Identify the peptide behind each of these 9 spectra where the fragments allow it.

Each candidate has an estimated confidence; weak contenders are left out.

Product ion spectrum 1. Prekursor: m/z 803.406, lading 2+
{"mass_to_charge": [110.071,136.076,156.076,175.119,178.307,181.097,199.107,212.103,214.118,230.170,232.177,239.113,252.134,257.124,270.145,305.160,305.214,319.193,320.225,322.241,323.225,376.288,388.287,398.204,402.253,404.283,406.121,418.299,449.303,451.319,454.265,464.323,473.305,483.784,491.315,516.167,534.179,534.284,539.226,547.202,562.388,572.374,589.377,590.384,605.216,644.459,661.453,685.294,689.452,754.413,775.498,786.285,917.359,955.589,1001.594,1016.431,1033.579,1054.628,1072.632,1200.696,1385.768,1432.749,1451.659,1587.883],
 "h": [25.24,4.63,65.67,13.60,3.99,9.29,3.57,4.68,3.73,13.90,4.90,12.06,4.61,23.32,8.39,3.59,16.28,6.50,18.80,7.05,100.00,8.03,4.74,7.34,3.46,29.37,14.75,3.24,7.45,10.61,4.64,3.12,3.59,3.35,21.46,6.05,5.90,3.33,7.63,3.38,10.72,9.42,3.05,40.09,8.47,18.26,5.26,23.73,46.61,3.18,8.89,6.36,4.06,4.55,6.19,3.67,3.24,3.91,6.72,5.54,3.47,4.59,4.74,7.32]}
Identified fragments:
156.076	y1+ +H
257.124	y2+ +T
406.121	y3+ +C[+45.9877]
534.179	y4+ +Q
605.216	y5+ +A
917.359	y8+ +NPT
1016.431	y9+ +V
404.283	b1+ +[+304.2071]-V
491.315	b2+ +S
590.384	b3+ +V
689.452	b4+ +V
1001.594	b7+ +NPT
1072.632	b8+ +A
1200.696	b9+ +Q
239.113	y2-H2O+
516.167	y4-H2O+
786.285	y7-NH3+
473.305	b2-H2O+
572.374	b3-H2O+
1054.628	b8-H2O+
376.288	a1+
562.388	a3+
661.453	a4+
181.097	int(PT-H2O)
199.107	int(PT)
212.103	int(NP)
214.118	int(VN)
252.134	int(PTA-H2O)
270.145	int(PTA)
398.204	int(PTAQ)
547.202	int(PTAQC[+45.9877])
110.071	imm. H
305.214	tag ion
What it could be:
1) [+304.2071]-VSVVNPTAQC[+45.9877]TH, probability 90%
Organism: Mus musculus

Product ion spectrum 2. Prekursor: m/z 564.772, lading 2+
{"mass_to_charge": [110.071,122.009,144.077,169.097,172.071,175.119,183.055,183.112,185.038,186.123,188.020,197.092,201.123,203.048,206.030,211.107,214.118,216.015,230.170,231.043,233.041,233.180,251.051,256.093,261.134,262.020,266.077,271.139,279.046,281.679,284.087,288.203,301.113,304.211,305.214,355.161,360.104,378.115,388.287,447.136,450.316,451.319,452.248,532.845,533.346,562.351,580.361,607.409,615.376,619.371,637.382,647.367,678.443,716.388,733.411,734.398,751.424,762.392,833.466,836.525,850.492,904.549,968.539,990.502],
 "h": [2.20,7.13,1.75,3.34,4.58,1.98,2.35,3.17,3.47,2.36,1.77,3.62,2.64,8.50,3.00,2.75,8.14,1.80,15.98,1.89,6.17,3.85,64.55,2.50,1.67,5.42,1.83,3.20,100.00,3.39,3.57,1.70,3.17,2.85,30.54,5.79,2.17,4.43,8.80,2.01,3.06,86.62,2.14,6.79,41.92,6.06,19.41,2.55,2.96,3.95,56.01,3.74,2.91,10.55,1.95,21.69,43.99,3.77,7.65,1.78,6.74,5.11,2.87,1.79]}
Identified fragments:
451.319	y1+ +K[+304.2071]
580.361	y2+ +E
637.382	y3+ +G
751.424	y4+ +N
850.492	y5+ +V
279.046	b2+ +C[+45.9877]E
378.115	b3+ +V
562.351	y2-H2O+
619.371	y3-H2O+
733.411	y4-H2O+
734.398	y4-NH3+
833.466	y5-NH3+
360.104	b3-H2O+
122.009	a1+
251.051	a2+
144.077	int(NG-CO)
172.071	int(NG)
186.123	int(VN-CO)
214.118	int(VN)
271.139	int(VNG)
301.113	int(NGE)
305.214	tag ion
What it could be:
1) C[+45.9877]EVNGEK[+304.2071], probability 85%
Organism: Mus musculus

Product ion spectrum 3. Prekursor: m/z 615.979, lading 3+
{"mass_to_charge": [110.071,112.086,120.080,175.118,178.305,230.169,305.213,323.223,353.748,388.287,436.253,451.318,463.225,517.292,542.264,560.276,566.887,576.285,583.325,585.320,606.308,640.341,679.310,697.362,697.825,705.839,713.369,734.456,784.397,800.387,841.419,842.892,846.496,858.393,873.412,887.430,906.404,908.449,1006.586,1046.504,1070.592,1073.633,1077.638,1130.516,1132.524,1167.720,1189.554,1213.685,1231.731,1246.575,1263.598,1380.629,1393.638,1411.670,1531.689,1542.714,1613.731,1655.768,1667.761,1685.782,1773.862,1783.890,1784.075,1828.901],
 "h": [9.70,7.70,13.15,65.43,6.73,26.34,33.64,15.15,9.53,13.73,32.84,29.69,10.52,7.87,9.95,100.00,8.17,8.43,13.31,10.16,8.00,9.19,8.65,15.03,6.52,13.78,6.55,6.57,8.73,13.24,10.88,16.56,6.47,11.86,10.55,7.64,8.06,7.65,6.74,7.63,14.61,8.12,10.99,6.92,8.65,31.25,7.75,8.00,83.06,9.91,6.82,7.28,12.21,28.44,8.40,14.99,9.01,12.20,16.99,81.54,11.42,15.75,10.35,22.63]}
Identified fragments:
175.118	y1+ +R
463.225	y4+ +SSN
560.276	y5+ +P
1263.598	y13+
705.839	y14++ +F
436.253	b1+ +[TMTpro]-M
583.325	b2+ +F
640.341	b3+ +G
697.362	b4+ +G
784.397	b5+ +S
841.419	b6+ +G
542.264	y5-H2O+
713.369	y6-NH3+
800.387	y7-NH3+
887.430	y8-NH3+
1132.524	y11-NH3+
1189.554	y12-NH3+
1246.575	y13-NH3+
1393.638	y14-NH3+
112.086	imm. R-NH3
120.080	imm. F
305.213	tag ion
What it could be:
1) [TMTpro]-MFGGSGTSSR[Methyl]PSSNR, probability 90%
Chemical formula: C69[13C]7H125N23[15N]2O26S | Organism: Mus musculus

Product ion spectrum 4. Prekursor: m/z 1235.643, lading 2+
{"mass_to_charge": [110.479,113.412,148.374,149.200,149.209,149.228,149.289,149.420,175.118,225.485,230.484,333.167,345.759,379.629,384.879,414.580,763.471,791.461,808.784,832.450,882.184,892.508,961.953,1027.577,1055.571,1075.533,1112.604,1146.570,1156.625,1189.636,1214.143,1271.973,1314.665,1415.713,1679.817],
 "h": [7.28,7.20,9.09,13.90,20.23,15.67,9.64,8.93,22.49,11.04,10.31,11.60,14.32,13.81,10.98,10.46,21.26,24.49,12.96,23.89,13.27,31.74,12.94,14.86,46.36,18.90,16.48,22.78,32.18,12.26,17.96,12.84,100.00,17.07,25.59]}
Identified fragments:
175.118	y1+ +R
832.450	y7+
1075.533	y10+ +GGE
1146.570	y11+ +A
1314.665	y13+ +PA
1415.713	y14+ +T
1679.817	y16+ +TY
791.461	b4+
892.508	b5+ +T
1055.571	b6+ +Y
1156.625	b7+ +T
763.471	a4+
1027.577	a6+
What it could be:
1) [TMTpro]-Q[Ammonia-loss]YLVTYTPAAGGETQEVTVR, probability 35%

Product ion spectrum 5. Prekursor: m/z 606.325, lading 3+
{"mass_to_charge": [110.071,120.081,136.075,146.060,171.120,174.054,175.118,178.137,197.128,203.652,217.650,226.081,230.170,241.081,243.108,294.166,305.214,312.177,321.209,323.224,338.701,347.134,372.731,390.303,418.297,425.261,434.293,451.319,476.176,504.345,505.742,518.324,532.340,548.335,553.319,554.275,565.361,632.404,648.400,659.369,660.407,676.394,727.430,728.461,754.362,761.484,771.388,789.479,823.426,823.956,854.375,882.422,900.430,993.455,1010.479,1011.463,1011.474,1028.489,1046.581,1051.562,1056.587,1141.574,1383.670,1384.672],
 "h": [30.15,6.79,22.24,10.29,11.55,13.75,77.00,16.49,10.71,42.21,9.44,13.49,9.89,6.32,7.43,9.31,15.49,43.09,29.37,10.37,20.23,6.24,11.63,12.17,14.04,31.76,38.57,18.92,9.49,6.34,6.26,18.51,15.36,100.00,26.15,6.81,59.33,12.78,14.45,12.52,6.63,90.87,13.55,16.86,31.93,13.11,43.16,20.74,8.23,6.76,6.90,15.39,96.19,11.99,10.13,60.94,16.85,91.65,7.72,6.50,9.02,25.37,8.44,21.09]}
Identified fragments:
451.319	y1+ +K[TMTpro]
565.361	y2+ +N
1141.574	y7+
418.297	b1+ +[TMTpro]-I
1011.463	b6+
434.293	y1-NH3+
217.650	y1-NH3++
548.335	y2-NH3+
789.479	y4-NH3+
993.455	b6-H2O+
390.303	a1+
305.214	tag ion
What it could be:
1) [TMTpro]-IEEGM[Dioxidation]DQINK[TMTpro], probability 85%
Chemical formula: C64[13C]14H131N15[15N]4O27S

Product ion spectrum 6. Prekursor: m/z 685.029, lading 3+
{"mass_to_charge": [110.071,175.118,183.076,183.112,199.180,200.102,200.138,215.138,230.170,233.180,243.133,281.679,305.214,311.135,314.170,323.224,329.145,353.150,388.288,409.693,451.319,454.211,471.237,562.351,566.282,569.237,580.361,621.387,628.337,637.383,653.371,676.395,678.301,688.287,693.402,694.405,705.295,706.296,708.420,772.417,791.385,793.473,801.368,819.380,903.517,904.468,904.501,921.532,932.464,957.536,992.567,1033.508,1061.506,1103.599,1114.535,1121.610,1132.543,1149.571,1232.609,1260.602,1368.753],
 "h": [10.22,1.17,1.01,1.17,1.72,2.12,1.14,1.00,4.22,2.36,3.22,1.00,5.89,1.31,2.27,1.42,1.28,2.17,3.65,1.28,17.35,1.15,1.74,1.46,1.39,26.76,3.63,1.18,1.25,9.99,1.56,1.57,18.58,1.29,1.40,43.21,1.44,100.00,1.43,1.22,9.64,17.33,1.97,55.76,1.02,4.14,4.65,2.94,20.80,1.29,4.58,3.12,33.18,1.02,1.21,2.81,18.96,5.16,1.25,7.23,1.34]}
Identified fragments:
451.319	y1+ +K[+304.2071]
580.361	y2+ +E
637.383	y3+ +G
694.405	y4+ +G
793.473	y5+ +V
921.532	y6+ +Q
992.567	y7+ +A
1121.610	y8+ +E
454.211	b1+ +[+304.2071]-C[+45.9877]
569.237	b2+ +D
706.296	b3+ +H
819.380	b4+ +L
932.464	b5+ +I
1061.506	b6+ +E
1132.543	b7+ +A
1260.602	b8+ +Q
562.351	y2-H2O+
281.679	y2-H2O++
676.395	y4-H2O+
903.517	y6-H2O+
904.501	y6-NH3+
1103.599	y8-H2O+
688.287	b3-H2O+
801.368	b4-H2O+
1114.535	b7-H2O+
678.301	a3+
791.385	a4+
904.468	a5+
1033.508	a6+
1232.609	a8+
200.102	int(AQ)
215.138	int(IE-CO)
243.133	int(IE)
311.135	int(EAQ-H2O)
314.170	int(IEA)
329.145	int(EAQ)
110.071	imm. H
305.214	tag ion
What it could be:
1) [+304.2071]-C[+45.9877]DHLIEAQVGGEK[+304.2071], probability 90%
Organism: Mus musculus

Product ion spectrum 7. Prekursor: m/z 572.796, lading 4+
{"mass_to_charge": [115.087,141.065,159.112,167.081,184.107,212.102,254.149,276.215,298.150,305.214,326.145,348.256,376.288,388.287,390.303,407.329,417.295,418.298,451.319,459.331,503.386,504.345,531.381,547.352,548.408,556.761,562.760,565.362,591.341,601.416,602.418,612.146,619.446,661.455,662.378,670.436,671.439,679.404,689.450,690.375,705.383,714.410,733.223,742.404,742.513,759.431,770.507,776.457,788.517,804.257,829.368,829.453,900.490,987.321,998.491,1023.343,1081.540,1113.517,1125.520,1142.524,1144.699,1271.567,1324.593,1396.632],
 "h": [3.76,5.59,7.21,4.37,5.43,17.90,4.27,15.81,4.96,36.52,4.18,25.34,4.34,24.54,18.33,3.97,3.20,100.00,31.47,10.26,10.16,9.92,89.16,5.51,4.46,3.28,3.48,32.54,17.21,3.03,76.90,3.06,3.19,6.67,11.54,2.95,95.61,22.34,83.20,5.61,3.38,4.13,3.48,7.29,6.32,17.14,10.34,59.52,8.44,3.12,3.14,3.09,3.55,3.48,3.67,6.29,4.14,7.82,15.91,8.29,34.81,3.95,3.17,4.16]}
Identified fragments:
451.319	y1+ +K[TMTpro]
565.362	y2+ +N
679.404	y3+ +N
776.457	y4+ +P
418.298	b1+ +[TMTpro]-L
531.381	b2+ +I
602.418	b3+ +A
689.450	b4+ +S
788.517	b5+ +V
1142.524	b8+ +AD[Cation:Fe]D
1271.567	b9+ +E
547.352	y2-H2O+
662.378	y3-NH3+
759.431	y4-NH3+
671.439	b4-H2O+
770.507	b5-H2O+
1324.593	b10-H2O+
390.303	a1+
503.386	a2+
661.455	a4+
184.107	int(PN-CO)
212.102	int(PN)
326.145	int(PNN)
305.214	tag ion
What it could be:
1) [TMTpro]-LIASVADDEAAVPNNK[TMTpro] plus an iron(III) ion in place of three protons (+52.911 Da), site not determined, probability 90%
Organism: Mus musculus

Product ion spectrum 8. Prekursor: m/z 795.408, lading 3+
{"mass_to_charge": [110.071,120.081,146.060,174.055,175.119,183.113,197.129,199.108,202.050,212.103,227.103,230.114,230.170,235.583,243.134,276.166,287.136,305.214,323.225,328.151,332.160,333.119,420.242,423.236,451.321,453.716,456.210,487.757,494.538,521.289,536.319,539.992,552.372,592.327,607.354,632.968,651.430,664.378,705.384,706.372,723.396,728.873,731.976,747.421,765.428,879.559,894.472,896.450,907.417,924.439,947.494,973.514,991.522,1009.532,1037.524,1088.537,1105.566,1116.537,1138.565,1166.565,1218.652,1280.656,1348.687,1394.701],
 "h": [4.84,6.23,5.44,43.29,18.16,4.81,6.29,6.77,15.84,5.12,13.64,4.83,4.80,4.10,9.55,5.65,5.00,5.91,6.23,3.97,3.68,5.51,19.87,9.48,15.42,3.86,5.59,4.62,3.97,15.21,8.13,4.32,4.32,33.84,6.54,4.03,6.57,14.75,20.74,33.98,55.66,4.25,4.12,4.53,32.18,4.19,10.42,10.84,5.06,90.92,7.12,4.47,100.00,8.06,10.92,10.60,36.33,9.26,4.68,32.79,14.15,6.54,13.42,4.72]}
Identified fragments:
175.119	y1+ +R
276.166	y2+ +T
423.236	y3+ +F
536.319	y4+ +I
607.354	y5+ +A
664.378	y6+ +G
765.428	y7+ +T
894.472	y8+ +E
991.522	y9+ +P
1105.566	y10+ +N
1218.652	y11+ +I
420.242	b1+ +[TMTpro]-D
521.289	b2+ +T
592.327	b3+ +A
706.372	b4+ +N
924.439	b5+ +W[Dioxidation]
1037.524	b6+ +L
1166.565	b7+ +E
747.421	y7-H2O+
973.514	y9-H2O+
1088.537	y10-NH3+
907.417	b5-NH3+
896.450	a5+
1009.532	a6+
1138.565	a7+
199.108	int(PE-CO)
212.103	int(NP)
227.103	int(PE)
230.114	int(TGA)
243.134	int(LE)
287.136	int(TAN)
328.151	int(PET)
332.160	int(W[Dioxidation]L)
333.119	int(NW[Dioxidation])
456.210	int(PETGA)
120.081	imm. F
305.214	tag ion
What it could be:
1) [TMTpro]-DTANW[Dioxidation]LEINPETGAIFTR, probability 90%
Chemical formula: C99[13C]7H163N25[15N]2O35 | Organism: Mus musculus

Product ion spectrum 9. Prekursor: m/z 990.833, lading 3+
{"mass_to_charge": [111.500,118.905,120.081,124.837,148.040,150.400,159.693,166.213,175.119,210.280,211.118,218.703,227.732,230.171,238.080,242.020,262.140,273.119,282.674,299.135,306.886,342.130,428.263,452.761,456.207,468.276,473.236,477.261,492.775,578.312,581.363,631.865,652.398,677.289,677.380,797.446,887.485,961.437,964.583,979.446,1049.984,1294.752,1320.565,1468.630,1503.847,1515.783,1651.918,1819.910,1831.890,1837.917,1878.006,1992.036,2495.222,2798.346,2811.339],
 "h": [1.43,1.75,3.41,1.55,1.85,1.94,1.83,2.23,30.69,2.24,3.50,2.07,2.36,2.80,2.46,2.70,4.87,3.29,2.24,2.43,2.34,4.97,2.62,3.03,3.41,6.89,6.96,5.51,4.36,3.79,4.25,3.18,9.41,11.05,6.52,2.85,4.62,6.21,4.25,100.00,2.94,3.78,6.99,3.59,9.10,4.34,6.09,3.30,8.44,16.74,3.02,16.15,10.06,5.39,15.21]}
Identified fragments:
175.119	y1+ +R
979.446	y8+
1320.565	y11+ +PED
477.261	b2+ +[TMTpro]-GD
578.312	b3+ +T
677.380	b4+ +V
452.761	b6++ +AR
1503.847	b11+
1992.036	b15+
2495.222	b19+
273.119	y2-NH3+
677.289	y5-NH3+
961.437	y8-H2O+
887.485	b6-NH3+
492.775	b7-NH3++
342.130	int(PED)
428.263	int(TVAR)
120.081	imm. F
What it could be:
1) [TMTpro]-GDTVARPLFLEFPEDPSTW[Dioxidation]SVDR, probability 40%

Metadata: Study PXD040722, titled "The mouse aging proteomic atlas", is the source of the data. organism=Mus musculus. Proteins were digested with trypsin. MS instrument: Orbitrap Fusion Lumos.